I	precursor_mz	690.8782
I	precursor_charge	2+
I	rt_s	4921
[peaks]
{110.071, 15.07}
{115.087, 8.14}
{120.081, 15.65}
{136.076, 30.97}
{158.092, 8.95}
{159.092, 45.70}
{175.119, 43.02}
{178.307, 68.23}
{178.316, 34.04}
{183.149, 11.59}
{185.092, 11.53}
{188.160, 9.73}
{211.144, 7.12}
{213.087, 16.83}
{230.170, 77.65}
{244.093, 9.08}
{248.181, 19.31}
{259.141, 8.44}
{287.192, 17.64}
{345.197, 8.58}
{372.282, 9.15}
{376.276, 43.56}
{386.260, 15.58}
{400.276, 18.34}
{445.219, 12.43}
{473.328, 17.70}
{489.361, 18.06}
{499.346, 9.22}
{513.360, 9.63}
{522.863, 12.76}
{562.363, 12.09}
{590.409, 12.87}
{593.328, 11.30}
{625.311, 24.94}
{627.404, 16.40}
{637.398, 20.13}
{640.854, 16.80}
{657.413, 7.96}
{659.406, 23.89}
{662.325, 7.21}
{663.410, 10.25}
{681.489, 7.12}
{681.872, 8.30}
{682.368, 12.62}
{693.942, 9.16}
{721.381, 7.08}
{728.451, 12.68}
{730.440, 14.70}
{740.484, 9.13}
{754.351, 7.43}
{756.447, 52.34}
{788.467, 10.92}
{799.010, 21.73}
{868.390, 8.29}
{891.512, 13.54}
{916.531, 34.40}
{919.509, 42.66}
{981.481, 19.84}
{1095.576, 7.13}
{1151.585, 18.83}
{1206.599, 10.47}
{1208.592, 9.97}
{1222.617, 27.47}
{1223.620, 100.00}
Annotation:
* 175.119 = y1 +R
* 625.311 = y4 +YWT
* 754.351 = y5 +E
* 868.390 = y6 +N
* 981.481 = y7 +L
* 287.192 = b1 +(+229.16)-G
* 400.276 = b2 +L
* 513.360 = b3 +L
* 627.404 = b4 +N
* 756.447 = b5 +E
* 919.509 = b6 +Y
* 158.092 = y1-NH3
* 259.141 = y2-NH3
* 445.219 = y3-NH3
* 372.282 = a2
* 728.451 = a5
* 891.512 = a6
* 681.872 = prec-H2O²⁺
* 682.368 = prec-NH3²⁺
* 136.076 = immonium Y
* 159.092 = immonium W
* 230.170 = whole tag
Hits:
#1 (+229.16)-GLLNEYWTR 99%
Modified residues: a TMT 6/10/11-plex tag on the N-terminus; Molecular formula: C61[13C]4H98N15[15N]O17; Calculated mass: 1379.7400 Da; Bond coverage: 7 of 8; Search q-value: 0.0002; Precursor neutral mass: 1379.742 Da

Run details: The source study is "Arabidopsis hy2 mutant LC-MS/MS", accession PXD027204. Biological source: Arabidopsis thaliana. Sample conditions: strain: Col-4; material: seedlings; genotype: wild type; medium: half-strength Murashige and Skoog, 1% sucrose, agar; fraction: 5. The peptides come from proteins digested with trypsin. Instrument used: Orbitrap Fusion Lumos. Fragmentation used: HCD.